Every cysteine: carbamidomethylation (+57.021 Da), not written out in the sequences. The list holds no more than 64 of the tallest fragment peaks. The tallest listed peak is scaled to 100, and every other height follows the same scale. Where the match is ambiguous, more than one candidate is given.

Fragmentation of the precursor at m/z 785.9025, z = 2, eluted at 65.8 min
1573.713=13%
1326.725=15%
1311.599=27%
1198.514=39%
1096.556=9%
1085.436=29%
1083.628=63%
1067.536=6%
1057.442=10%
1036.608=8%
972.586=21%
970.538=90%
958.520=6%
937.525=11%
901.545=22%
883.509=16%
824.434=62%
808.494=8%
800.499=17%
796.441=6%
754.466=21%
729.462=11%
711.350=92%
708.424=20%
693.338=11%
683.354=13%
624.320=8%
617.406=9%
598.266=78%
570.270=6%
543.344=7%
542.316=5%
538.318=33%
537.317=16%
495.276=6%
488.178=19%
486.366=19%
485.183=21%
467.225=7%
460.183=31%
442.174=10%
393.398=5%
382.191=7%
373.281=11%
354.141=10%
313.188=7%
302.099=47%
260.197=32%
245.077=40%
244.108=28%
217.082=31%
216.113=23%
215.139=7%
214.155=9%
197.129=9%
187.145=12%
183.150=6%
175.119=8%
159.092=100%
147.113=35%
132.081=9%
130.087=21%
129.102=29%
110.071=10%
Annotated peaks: 159.09: imm. W; 970.54: y8; 1083.63: y9; 302.10: b3; 245.08: b2; 1198.51: b10; 147.11: y1; 260.20: y2; 460.18: a4; 217.08: a2; 1085.44: b9; 129.10: y1-H2O; 244.11: int(GW); 1311.60: b11; 216.11: int(GW-CO); 485.18: int(SEHM); 754.47: y6; 130.09: y1-NH3; 486.37: y4; 488.18: b4; 883.51: y7; 1326.73: y11; 373.28: y3; 1057.44: a9; 110.07: imm. H; 354.14: int(SEH); 617.41: y5; 382.19: int(HML); 467.23: int(LSEH); 495.28: int(HMLI); 542.32: y9²⁺
Top candidate: DEGWLSEHMLILK (confidence 0.99)
Mods: none
Calculated monoisotopic mass: 1569.7861 Da
Precursor mass error: +2.8 ppm
Intensity explained: 60%
Cleavages seen: 11 of 12
Residues the ladder does not order: D1-E2

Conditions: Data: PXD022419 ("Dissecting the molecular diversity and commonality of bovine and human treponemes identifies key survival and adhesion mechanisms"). The sample: organism: Treponema phagedenis; material: cell pellet. Digestion protease: trypsin. Recorded on Q Exactive.